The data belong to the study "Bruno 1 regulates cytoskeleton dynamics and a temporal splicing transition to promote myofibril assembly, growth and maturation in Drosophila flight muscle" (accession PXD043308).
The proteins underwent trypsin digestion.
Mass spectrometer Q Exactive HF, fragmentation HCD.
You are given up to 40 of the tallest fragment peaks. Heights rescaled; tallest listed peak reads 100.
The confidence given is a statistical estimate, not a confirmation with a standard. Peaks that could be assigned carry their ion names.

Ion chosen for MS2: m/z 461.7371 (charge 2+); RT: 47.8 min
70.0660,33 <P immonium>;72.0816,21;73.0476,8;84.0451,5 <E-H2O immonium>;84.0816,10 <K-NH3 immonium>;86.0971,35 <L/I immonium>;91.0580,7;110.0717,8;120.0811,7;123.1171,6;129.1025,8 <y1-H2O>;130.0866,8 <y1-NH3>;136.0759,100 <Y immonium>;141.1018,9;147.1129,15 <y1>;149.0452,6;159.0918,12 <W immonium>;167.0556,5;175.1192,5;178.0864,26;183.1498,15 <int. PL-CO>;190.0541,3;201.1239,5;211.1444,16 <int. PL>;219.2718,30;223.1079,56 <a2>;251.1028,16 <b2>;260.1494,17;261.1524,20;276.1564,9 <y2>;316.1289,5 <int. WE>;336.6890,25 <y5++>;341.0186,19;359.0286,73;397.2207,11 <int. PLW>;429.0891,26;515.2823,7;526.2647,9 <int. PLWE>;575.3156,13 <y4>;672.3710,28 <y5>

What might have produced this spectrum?
#1 YSPLWEK [95%]

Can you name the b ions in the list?
b2.

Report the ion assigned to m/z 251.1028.
The peak at m/z 251.1028 is the ion b2, which here means the first 2 residues (YS), charge 1+.

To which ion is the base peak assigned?
Peak m/z 136.0759 -> Y immonium: the immonium ion of tyrosine.

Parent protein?
Bent, isoform F (bt, D1YSG0), residues 4626 to 4632.